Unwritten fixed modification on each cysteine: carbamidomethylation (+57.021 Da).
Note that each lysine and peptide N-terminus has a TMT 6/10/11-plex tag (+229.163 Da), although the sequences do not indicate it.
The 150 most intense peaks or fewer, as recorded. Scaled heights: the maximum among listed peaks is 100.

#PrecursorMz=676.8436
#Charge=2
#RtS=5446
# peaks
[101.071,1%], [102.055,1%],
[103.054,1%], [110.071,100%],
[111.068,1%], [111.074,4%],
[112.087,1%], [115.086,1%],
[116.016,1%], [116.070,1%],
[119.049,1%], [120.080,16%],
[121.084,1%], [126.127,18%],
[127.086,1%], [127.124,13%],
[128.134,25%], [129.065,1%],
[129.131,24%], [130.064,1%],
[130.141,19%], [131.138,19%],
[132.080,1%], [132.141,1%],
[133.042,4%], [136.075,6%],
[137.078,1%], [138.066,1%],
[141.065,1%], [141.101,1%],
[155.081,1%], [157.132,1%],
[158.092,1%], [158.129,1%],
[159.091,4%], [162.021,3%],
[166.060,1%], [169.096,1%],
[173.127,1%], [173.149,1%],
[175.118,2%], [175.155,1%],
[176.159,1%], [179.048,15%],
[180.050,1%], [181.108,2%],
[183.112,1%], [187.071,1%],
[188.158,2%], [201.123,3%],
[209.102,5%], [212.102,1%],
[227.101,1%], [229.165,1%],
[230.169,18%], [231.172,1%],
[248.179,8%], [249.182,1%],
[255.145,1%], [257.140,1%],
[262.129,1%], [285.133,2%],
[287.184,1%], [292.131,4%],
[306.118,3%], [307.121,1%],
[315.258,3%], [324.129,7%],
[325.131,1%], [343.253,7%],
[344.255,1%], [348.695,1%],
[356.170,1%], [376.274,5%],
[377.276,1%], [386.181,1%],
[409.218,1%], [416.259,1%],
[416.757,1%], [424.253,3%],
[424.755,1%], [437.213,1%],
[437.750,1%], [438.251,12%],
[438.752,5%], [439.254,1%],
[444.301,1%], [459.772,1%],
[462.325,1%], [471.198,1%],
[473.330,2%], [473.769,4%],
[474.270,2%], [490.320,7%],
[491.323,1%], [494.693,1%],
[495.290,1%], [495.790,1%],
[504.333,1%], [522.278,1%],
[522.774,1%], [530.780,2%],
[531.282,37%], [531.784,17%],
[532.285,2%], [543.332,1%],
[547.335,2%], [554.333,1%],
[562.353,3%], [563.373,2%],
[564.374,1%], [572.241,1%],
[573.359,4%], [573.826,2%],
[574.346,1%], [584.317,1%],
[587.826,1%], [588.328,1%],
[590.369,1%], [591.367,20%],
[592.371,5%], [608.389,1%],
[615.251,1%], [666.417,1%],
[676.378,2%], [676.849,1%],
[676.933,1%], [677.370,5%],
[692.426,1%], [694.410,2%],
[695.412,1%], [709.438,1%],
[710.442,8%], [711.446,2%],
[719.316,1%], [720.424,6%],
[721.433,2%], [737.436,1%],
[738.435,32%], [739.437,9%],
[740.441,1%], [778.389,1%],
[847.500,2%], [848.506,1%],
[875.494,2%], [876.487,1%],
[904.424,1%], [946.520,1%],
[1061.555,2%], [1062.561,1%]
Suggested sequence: LFTFHADIC
ID confidence: 50%
Runners-up: LFTFHADLC (50%)
Neutral mass: 1351.673 Da
Peak annotations under the best match:
110.071 imm. H
111.074 imm. H+i
120.080 imm. F
121.084 imm. F+i
126.127 reporter ion
127.124 reporter ion
128.134 reporter ion
129.131 reporter ion
130.141 reporter ion
131.138 reporter ion
132.141 reporter ion+i
133.042 imm. C(cam)
179.048 y1
180.050 y1+i
181.108 internal HA-28
187.071 internal AD
209.102 internal HA
230.169 cleaved tag
231.172 cleaved tag+i
257.140 internal FH-28
285.133 internal FH
292.131 y2
315.258 a1
324.129 internal HAD
325.131 internal HAD+i
343.253 b1
344.255 b1+i
356.170 internal FHA
386.181 internal TFH
437.213 internal HADI
438.251 b5^2
438.752 b5^2+i
439.254 b5^2+2i
462.325 a2
471.198 internal FHAD
473.769 b6^2
474.270 b6^2+i
490.320 b2
491.323 b2+i
522.278 b7-18^2
531.282 b7^2
531.784 b7^2+i
532.285 b7^2+2i
563.373 a3
564.374 a3+i
573.359 b3-18
587.826 b8^2
588.328 b8^2+i
591.367 b3
592.371 b3+i
615.251 y5
676.849 precursor^2
710.442 a4
711.446 a4+i
720.424 b4-18
721.433 b4-18+i
738.435 b4
739.437 b4+i
740.441 b4+2i
847.500 a5
848.506 a5+i
875.494 b5
1061.555 b7
1062.561 b7+i

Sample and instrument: Organism(s): Bos taurus. Naturally occurring bovine mastitis was studied by quantifying milk and serum proteome changes in healthy cows, cows with subclinical mastitis and cows with clinical mastitis. Samples from individual cows were TMT sixplex labelled together with a pooled internal standard and analysed by shotgun LC-MS/MS; these runs are the serum sets. Experimental condition: material: serum. The peptides result from digestion with trypsin. For these measurements the instrument was Q Exactive.